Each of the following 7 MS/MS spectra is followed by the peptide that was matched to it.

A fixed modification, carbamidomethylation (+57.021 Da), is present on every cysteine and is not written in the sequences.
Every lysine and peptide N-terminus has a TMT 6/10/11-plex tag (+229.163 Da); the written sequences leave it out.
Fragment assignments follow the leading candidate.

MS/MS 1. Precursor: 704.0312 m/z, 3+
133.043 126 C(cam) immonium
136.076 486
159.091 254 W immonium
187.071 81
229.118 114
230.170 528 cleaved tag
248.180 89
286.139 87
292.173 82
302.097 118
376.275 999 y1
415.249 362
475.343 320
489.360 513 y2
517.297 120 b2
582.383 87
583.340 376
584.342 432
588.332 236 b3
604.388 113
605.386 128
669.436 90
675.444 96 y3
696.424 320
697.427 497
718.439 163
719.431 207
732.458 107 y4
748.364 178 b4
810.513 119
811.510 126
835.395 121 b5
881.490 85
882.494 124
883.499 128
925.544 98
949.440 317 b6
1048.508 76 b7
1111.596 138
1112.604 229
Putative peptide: TWACSNVSENGWLK (confident)
Species: Homo sapiens

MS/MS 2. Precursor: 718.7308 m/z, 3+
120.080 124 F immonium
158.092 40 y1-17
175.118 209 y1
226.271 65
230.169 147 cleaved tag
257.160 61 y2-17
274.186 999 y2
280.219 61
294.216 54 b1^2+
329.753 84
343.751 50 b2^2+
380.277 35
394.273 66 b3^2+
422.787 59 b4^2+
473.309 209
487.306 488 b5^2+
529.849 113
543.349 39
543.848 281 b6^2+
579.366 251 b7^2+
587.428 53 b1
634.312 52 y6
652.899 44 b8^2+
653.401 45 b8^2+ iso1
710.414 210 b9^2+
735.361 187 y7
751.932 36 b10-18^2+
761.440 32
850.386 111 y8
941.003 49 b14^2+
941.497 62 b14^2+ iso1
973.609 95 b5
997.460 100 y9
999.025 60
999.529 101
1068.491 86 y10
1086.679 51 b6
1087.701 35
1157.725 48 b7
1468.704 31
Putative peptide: KVTGELAFDTSSADVR (confident)
Species: Homo sapiens

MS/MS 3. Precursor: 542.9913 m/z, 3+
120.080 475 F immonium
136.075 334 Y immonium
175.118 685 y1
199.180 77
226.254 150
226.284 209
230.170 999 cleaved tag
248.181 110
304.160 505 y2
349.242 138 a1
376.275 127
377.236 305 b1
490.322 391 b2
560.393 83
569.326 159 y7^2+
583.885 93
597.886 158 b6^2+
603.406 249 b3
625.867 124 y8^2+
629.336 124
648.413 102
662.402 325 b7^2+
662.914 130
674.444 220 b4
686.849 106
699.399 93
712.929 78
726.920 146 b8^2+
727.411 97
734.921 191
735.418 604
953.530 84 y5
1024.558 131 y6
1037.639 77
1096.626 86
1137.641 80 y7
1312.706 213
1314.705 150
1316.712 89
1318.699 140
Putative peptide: FLLAYKEER (confident)
Species: Homo sapiens

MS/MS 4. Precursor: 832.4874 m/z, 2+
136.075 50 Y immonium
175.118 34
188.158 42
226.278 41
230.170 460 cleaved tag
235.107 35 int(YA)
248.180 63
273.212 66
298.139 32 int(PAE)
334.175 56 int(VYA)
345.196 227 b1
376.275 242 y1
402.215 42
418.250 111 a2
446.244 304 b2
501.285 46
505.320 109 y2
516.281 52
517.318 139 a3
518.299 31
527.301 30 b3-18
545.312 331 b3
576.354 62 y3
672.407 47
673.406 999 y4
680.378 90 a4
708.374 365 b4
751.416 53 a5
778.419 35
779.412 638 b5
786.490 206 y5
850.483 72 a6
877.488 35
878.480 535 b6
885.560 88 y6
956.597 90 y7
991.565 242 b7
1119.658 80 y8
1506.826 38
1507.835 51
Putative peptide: DTVYAVIPAEK (confident)
Species: Homo sapiens

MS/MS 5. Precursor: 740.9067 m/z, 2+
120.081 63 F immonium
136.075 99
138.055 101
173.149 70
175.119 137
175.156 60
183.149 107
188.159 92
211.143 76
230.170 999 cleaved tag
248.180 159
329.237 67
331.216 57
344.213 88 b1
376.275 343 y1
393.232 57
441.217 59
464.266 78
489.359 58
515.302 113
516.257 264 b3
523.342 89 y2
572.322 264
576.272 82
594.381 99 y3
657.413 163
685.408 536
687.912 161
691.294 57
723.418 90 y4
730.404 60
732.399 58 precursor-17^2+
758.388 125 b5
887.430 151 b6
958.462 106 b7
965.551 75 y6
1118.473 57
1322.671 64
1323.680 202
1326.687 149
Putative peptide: NGDLEEAFK (confident)
Species: Homo sapiens

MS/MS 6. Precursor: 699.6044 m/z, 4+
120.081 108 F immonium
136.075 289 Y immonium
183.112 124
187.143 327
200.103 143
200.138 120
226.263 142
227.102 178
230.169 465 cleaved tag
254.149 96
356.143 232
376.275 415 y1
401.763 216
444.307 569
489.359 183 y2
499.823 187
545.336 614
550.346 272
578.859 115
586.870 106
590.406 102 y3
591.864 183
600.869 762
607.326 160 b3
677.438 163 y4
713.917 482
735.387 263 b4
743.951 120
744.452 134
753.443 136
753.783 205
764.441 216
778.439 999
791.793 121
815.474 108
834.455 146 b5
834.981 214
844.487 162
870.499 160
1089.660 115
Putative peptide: VYDQVGTQEFEDVSYESTLK (fairly confident)
Species: Homo sapiens

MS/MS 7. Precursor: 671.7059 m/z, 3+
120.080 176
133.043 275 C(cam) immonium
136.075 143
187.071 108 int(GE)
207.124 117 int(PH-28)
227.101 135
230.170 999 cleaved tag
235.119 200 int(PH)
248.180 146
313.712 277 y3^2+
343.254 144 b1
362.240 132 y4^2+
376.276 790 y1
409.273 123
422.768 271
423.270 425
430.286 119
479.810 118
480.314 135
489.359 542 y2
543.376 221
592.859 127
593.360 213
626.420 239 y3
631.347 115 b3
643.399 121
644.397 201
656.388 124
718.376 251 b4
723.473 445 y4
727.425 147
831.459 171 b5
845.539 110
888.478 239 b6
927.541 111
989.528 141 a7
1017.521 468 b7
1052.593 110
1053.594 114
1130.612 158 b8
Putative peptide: LCQSLGELCPHLK (confident)
Species: Homo sapiens

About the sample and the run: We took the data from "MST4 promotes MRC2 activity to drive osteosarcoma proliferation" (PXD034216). Sample species: Homo sapiens. Sample details: strain: SaOS-2; material: osteosarcoma cells; tmt mix: MST4 overexpression and empty vector control, three replicates each. Digestion of the proteins employed trypsin. MS/MS on Orbitrap Fusion, fragmentation by HCD.